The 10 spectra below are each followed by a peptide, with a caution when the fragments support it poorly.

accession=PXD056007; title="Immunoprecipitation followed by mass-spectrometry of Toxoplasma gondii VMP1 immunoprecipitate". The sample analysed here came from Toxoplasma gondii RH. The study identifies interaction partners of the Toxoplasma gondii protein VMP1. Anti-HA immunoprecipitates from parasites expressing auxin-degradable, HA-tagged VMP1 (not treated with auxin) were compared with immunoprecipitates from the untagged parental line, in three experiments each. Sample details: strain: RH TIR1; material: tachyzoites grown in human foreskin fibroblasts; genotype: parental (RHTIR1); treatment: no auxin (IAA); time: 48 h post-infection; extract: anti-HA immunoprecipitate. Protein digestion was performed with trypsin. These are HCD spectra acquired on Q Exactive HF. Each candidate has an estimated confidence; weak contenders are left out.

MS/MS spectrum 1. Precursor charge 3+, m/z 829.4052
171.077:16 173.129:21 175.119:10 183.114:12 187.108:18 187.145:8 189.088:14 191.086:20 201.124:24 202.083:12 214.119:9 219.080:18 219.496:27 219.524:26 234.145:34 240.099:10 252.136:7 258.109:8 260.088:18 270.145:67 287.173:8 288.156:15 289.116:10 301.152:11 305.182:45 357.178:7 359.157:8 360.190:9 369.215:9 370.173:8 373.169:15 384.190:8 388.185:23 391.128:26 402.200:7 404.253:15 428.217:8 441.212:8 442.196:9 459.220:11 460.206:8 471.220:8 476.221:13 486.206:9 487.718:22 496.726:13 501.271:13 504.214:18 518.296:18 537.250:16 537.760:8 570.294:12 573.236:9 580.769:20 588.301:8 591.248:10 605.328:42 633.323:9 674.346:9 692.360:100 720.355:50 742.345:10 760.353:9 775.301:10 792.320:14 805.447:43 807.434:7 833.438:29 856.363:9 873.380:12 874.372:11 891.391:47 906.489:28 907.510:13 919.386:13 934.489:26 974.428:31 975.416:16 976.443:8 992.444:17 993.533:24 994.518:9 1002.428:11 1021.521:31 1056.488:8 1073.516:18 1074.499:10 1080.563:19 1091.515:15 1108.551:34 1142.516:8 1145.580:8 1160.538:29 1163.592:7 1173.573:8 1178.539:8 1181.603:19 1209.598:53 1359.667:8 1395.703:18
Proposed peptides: {"MSGDLSSNVTVSVTSST(fo)ISSNVASK": "35%", "MSGDLSSNVTVSVTSS(fo)TISSNVASK": "30%", "MSGDLSSNVTVSVTS(fo)STISSNVASK": "10%", "MSGDLSSNVTVSVT(fo)SSTISSNVASK": "5%"}
Localization is not certain.
Peak annotations for the leading candidate:
mz,ion
171.077,internal TS-H2O
173.129,internal LS-CO
183.114,internal LS-H2O
187.108,internal VS
189.088,internal TS
191.086,a2
201.124,internal LS
202.083,internal SN
214.119,internal NV
219.080,b2
234.145,y2
260.088,internal SGD
287.173,y3-H2O
288.156,y3-NH3
289.116,internal SSN
301.152,internal SNV
305.182,y3
388.185,internal SSNV
391.128,b4
402.200,internal LSSN
404.253,y4
476.221,a5
486.206,b5-H2O
501.271,y5-NH3
504.214,b5
518.296,y5
573.236,b6-H2O
588.301,y6-NH3
591.248,b6
605.328,y6
674.346,y7-H2O
692.360,y7
775.301,b8-NH3
792.320,b8
805.447,y8
873.380,b9-H2O
874.372,b9-NH3
891.391,b9
934.489,y9
974.428,b10-H2O
975.416,b10-NH3
992.444,b10
1021.521,y10
1091.515,b11
1108.551,y11
1160.538,b12-H2O
1178.539,b12
1209.598,y12
1395.703,y14

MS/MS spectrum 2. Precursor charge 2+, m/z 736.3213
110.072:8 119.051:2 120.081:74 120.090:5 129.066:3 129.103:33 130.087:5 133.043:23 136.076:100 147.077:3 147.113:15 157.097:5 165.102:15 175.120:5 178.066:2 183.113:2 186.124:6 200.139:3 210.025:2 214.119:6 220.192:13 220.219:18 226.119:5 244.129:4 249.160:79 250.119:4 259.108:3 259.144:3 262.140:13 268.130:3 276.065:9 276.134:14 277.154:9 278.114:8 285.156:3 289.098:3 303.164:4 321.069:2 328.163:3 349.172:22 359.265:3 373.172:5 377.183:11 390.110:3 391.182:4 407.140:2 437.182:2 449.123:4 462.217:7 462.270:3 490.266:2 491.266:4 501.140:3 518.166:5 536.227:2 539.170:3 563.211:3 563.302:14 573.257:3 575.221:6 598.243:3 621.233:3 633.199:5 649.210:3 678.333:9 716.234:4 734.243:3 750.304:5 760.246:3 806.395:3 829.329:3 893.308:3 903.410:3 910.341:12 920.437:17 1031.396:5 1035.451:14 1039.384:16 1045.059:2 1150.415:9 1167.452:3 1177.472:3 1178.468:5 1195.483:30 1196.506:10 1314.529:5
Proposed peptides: {"YIC(cam)DNQDTISS(fo)K": "90%"}
Peak annotations:
mz,ion
129.103,y1-H2O
130.087,y1-NH3
133.043,imm C(cam)
136.076,imm Y
147.113,y1
244.129,y2-H2O
249.160,a2
259.144,b2-H2O
262.140,y2
276.065,internal C(cam)D
277.154,b2
349.172,y3
390.110,internal C(cam)DN
437.182,b3
518.166,internal C(cam)DNQ
563.302,y5
598.243,y10++
678.333,y6
806.395,y7
903.410,y8-NH3
920.437,y8
1035.451,y9
1177.472,y10-H2O
1178.468,y10-NH3
1195.483,y10

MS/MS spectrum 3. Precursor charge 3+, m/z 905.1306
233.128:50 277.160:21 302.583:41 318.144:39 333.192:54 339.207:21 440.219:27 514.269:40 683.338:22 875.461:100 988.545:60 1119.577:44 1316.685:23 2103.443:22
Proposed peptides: {"FTPDNLFLMPYGPVMLGDVSALWK via the M+2 peak": "60%"}
Peak annotations:
mz,ion
318.144,internal PYG
333.192,y2
514.269,internal PYGPV
875.461,y8
988.545,y9
1119.577,y10

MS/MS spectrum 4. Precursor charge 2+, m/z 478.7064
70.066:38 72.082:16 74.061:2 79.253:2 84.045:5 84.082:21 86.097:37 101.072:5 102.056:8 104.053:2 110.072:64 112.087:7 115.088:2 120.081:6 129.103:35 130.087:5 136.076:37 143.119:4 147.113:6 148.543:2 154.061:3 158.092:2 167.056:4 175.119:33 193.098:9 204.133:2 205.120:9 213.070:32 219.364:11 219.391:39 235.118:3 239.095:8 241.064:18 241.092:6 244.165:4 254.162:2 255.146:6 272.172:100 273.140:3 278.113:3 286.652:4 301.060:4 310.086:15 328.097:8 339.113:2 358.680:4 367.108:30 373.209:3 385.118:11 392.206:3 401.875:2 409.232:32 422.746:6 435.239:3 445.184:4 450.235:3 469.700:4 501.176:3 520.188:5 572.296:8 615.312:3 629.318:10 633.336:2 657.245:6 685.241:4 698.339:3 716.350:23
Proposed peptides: {"C(pyrocam)PSGYHPR": "75%"}
Peak annotations:
mz,ion
70.066,imm P
110.072,imm H
112.087,imm R-NH3
136.076,imm Y
158.092,y1-NH3
175.119,y1
213.070,a2
235.118,internal HP
241.064,b2
254.162,y2-H2O
255.146,y2-NH3
272.172,y2
286.652,y4++
310.086,b3-H2O
328.097,b3
358.680,y6++
367.108,b4-H2O
385.118,b4
392.206,y3-NH3
409.232,y3
445.184,internal SGYH
469.700,p-H2O++
572.296,y4
629.318,y5
657.245,a6
685.241,b6
698.339,y6-H2O
716.350,y6

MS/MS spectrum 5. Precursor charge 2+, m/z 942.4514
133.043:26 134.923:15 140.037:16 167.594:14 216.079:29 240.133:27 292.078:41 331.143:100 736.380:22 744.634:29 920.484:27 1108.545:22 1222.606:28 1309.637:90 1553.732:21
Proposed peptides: {"AVC(cam)MISNSTAIAEVFS(fo)R": "30%"}
Peak annotations:
mz,ion
133.043,imm C(cam)
292.078,internal C(cam)M
331.143,b3
920.484,y8
1222.606,y11
1309.637,y12

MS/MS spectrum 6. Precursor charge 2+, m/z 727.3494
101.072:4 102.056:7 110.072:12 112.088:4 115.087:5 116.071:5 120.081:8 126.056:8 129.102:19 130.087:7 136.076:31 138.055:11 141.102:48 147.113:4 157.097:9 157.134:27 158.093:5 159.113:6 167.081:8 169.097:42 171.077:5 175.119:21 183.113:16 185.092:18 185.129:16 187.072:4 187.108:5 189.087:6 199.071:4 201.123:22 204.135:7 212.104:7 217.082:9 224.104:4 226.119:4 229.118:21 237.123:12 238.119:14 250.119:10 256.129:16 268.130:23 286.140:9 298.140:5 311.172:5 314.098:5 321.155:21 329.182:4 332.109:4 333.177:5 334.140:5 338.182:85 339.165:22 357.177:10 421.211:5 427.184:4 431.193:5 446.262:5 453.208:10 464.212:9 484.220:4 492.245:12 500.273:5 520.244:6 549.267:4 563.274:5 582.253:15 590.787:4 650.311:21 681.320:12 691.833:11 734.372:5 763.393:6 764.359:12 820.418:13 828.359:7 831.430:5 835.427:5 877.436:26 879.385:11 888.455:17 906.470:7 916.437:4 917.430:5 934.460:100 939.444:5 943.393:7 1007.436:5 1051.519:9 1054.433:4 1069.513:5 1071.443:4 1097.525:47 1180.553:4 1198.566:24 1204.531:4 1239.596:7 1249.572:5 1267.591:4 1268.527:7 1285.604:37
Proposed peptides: {"APSTYGGGLSVSS(fo)SR": "30%", "APSTYGGGLSVS(fo)SSR": "30%", "APSTYGGGLSVSSS(fo)R": "30%"}
Localization is not certain.
Peak annotations for the leading candidate:
mz,ion
112.088,imm R-NH3
136.076,imm Y
141.102,a2
157.097,internal PS-CO
158.093,y1-NH3
159.113,internal SV-CO
167.081,internal PS-H2O
169.097,b2
171.077,internal ST-H2O
175.119,y1
183.113,internal LS-H2O
185.092,internal PS
187.108,internal SV
189.087,internal ST
201.123,internal LS
238.119,b3-H2O
256.129,b3
268.130,internal PST-H2O
286.140,internal PST
329.182,a4
339.165,b4-H2O
357.177,b4
464.212,y4
492.245,a5
520.244,b5
549.267,y11++
563.274,y5
590.787,y12-H2O++
650.311,y6
691.833,y14++
763.393,y7
820.418,y8
877.436,y9
917.430,y10-NH3
934.460,y10
1097.525,y11
1180.553,y12-H2O
1198.566,y12
1267.591,y13-H2O
1285.604,y13

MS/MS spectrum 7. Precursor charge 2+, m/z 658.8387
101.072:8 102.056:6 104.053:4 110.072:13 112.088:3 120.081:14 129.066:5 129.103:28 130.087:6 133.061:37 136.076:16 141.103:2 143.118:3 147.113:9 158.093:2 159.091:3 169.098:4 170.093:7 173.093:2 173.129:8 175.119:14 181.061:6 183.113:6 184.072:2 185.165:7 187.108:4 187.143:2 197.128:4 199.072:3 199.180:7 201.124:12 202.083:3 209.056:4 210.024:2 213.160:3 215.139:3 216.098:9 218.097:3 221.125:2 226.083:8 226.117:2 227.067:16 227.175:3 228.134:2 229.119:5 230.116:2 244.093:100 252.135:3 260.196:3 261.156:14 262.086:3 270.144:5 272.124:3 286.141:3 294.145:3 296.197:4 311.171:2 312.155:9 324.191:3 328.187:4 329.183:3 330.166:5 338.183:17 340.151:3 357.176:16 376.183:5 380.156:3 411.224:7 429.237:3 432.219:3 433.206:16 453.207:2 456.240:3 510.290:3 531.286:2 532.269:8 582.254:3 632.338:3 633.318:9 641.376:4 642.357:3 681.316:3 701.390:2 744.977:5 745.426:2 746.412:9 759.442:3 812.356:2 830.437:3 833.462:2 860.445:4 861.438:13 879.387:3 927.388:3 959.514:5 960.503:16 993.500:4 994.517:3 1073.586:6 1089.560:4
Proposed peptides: {"DQIVDLTVGN(deam)NK": "95%"}
Peak annotations:
mz,ion
101.072,imm Q
129.103,y1-H2O
130.087,y1-NH3
147.113,y1
216.098,a2
226.083,b2-H2O
227.067,b2-NH3
244.093,b2
261.156,y2
272.124,internal VGN(deam)
312.155,internal DLT-H2O
328.187,internal IVD
329.183,a3
330.166,internal DLT
340.151,b3-NH3
357.176,b3
376.183,y3
429.237,internal VDLT
433.206,y4
456.240,b4
532.269,y5
633.318,y6
746.412,y7
861.438,y8
960.503,y9
1073.586,y10

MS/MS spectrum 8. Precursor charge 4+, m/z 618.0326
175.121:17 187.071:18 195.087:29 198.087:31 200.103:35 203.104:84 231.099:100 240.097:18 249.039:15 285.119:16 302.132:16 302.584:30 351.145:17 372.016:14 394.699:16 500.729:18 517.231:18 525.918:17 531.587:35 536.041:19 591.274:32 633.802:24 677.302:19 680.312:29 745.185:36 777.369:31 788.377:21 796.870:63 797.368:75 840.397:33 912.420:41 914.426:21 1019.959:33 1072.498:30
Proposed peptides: {"TEAQGSAGSSPTQGHASHSVEETGR via the M+1 peak": "99%"}
Peak annotations:
mz,ion
175.121,y1
195.087,internal GH
200.103,internal AQ
203.104,a2
231.099,b2
302.132,b3
531.587,y15+++
591.274,y5
633.802,y12++
680.312,y21+++
777.369,y7
788.377,y15-NH3++
796.870,y15++
797.368,y15++ isotope
840.397,y16++
912.420,y18++
914.426,y8
1019.959,y21++
1072.498,y10

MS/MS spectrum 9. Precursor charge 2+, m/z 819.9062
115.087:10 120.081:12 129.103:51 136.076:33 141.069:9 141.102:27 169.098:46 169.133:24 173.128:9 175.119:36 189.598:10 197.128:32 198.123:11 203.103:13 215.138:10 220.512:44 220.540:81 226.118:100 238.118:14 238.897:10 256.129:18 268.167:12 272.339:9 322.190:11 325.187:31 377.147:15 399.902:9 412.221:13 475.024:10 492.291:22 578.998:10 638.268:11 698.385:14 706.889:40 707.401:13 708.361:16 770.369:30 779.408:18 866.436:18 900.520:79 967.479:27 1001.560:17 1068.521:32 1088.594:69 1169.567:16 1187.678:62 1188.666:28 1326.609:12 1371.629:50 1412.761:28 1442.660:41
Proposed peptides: {"VPAS(fo)STTTSASEGIFR": "45%", "VPASS(fo)TTTSASEGIFR": "45%"}
Localization is not certain.
Peak annotations for the leading candidate:
mz,ion
120.081,imm F
169.133,a2
175.119,y1
197.128,b2
268.167,b3
322.190,y2
492.291,y4
708.361,y6
770.369,y15++
779.408,y7
866.436,y8
967.479,y9
1068.521,y10
1169.567,y11
1371.629,y13
1442.660,y14

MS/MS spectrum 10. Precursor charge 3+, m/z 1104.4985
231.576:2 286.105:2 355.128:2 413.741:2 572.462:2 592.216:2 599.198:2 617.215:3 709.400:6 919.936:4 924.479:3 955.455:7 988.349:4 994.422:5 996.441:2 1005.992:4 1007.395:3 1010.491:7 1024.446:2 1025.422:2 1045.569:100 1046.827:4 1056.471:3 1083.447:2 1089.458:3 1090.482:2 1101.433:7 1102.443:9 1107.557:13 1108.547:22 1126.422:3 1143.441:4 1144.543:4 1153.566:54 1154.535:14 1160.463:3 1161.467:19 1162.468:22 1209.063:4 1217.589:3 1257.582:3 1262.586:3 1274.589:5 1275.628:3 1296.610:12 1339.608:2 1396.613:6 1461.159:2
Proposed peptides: {"ESSSEDENQPPTTASRPSN(deam)GEGESQPPTAAPR": "85%"}
Peak annotations:
mz,ion
286.105,b3-H2O
617.215,b6-H2O
709.400,y7
919.936,y18++
924.479,y9
955.455,y19++
988.349,b9-H2O
1005.992,y20++
1144.543,y23-H2O++
1153.566,y23++
1209.063,y24-NH3++
1217.589,y24++
1274.589,y25++
1296.610,y13
1396.613,y27++
1461.159,y28++